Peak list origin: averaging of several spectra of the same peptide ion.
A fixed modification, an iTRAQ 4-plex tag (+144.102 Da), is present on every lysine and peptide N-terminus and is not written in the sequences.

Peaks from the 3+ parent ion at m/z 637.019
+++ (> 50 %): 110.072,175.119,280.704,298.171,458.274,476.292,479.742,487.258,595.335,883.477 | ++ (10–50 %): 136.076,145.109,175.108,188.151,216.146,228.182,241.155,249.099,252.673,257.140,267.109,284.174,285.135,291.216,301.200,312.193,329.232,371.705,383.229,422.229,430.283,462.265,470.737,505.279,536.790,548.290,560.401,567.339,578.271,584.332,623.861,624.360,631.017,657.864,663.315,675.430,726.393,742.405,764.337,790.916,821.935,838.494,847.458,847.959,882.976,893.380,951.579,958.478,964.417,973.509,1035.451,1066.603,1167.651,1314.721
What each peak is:
175.119: y1
560.401: y3
280.704: y3(2+)
675.430: y4
838.494: y5
951.579: y6
476.292: y6(2+)
1066.603: y7
1167.651: y8
584.332: y8(2+)
1314.721: y9
657.864: y9(2+)
726.393: y10(2+)
790.916: y11(2+)
847.458: y12(2+)
216.146: b1
329.232: b2
458.274: b3
595.335: b4
298.171: b4(2+)
742.405: b5
371.705: b5(2+)
422.229: b6(2+)
958.478: b7
479.742: b7(2+)
470.737: b7-H2O(2+)
188.151: a1
430.283: a3
567.339: a4
631.017: precursor-H2O(3+)
249.099: EH-H2O internal
257.140: HF-CO internal
267.109: EH internal
285.135: HF internal
110.072: imm(H)
136.076: imm(Y)
145.109: whole tag
847.959: y12(2+)+i
Candidates: {"ALEHFTDLYDIKR": "99%"}
PTMs: only the fixed ones; Calculated mass: 1908.0349 Da; Bonds covered: 11 of 12; Residues the ladder does not order: I11-K12

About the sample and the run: Biological source: Plasmodium falciparum. The experiment used HCD for fragmentation.